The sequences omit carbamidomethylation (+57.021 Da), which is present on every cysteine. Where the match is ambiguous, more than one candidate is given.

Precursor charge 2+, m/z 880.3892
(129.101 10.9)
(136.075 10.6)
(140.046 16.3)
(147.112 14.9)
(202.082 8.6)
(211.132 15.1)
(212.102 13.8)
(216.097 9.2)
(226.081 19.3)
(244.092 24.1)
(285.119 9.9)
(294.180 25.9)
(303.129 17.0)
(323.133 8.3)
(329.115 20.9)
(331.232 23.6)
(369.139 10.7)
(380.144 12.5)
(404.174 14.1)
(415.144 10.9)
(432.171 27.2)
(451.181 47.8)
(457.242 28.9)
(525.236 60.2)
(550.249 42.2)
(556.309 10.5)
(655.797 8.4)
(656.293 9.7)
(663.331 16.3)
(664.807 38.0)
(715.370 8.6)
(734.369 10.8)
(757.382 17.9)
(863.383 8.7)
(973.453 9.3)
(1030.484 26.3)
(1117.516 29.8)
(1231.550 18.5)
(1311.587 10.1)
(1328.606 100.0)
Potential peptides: {"TSNEPNSGTDSNVYFK": "confident"}
Mods: none
Formula: C74H110N20O30
Explained intensity: 69%
Bonds covered: 11 of 15
Source protein: Lipoxygenase homology domain-containing protein 1-like (LOC116308302, A0A6P8J4E4)
Residues: 1712-1727
Stretches of unproven order: T1-N3, T9-D10, S11-N12
Fragment ions:
m/z 129.10: y1-H2O
m/z 136.08: immonium Y
m/z 147.11: y1
m/z 202.08: int SN
m/z 212.10: int PN
m/z 216.10: int NE-CO
m/z 226.08: int NE-H2O
m/z 244.09: int NE
m/z 285.12: b3-H2O
m/z 294.18: y2
m/z 303.13: b3
m/z 404.17: a4
m/z 415.14: b4-NH3
m/z 432.17: b4
m/z 457.24: y3
m/z 550.25: y10-H2O(2+)
m/z 556.31: y4
m/z 655.80: y12-H2O(2+)
m/z 656.29: y12-NH3(2+)
m/z 664.81: y12(2+)
m/z 757.38: y6
m/z 973.45: y8
m/z 1030.48: y9
m/z 1117.52: y10
m/z 1231.55: y11
m/z 1311.59: y12-NH3
m/z 1328.61: y12

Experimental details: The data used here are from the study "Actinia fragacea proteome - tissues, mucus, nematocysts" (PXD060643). The sample was sourced from Actinia fragacea. Conditions of this sample: material: nematocysts; extract: SDT buffer protein extract, trypsin digest. Proteolysis: trypsin. Instrument used: Q Exactive HF.